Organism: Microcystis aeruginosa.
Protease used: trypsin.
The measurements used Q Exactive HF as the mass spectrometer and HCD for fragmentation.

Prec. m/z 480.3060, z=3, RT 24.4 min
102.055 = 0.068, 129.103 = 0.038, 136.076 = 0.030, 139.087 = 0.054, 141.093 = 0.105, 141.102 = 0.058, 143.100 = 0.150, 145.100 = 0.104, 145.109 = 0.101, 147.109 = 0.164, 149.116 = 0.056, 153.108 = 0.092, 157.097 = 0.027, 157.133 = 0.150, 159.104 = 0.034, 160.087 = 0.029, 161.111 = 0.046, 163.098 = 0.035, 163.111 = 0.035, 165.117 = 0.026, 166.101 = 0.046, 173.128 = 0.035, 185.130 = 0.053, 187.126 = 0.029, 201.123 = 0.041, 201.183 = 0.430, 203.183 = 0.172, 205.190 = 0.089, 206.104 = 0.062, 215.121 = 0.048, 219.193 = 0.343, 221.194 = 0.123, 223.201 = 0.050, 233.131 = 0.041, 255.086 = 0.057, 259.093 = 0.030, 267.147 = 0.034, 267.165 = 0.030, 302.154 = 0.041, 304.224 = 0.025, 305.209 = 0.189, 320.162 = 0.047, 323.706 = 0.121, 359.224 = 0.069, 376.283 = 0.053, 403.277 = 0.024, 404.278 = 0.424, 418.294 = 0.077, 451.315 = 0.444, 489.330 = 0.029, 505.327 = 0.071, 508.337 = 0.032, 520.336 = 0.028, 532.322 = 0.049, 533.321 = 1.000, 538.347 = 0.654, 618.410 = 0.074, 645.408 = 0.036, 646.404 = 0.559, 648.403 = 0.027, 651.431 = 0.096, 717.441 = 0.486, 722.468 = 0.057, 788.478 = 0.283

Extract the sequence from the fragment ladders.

Precursor record: m/z 480.3060 | charge 3+ | neutral mass 1437.896 Da.

y ladder, read from the C-terminal end, beginning with water plus a proton (19.018):
y1 451.315: +432.297 = K(+304.21)
y2 538.347: +87.032 = S
y3 651.431: +113.084 = L/I
y4 722.468: +71.037 = A
Gap from the last y ion to MH+: 716.44 = a stretch that the mass alone does not identify

With a proton (1.007) as the starting point, the b ladder from the N-terminus reads:
b1 404.278: +403.271 = V with the terminal +304.21
b2 533.321: +129.043 = E
b3 646.404: +113.083 = L/I
b4 717.441: +71.037 = A
b5 788.478: +71.037 = A
Spacing between the final b ion and MH+ minus water: 632.41 = a stretch that the mass alone does not identify

Sequence matched: (+304.21)-VEIAAISK(+304.21) (theoretical mass 1437.902 Da). The steps do not tell L from I, so the letters chosen there are not shown by the ladders.

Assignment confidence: near certain, 99%
What each peak is:
102.055 immonium E
173.128 internal-IS-CO
201.123 internal-IS
305.209 whole tag
376.283 a1
404.278 b1
451.315 y1
505.327 a2
520.336 y2-H2O
533.321 b2
538.347 y2
618.410 a3
646.404 b3
651.431 y3
717.441 b4
722.468 y4
788.478 b5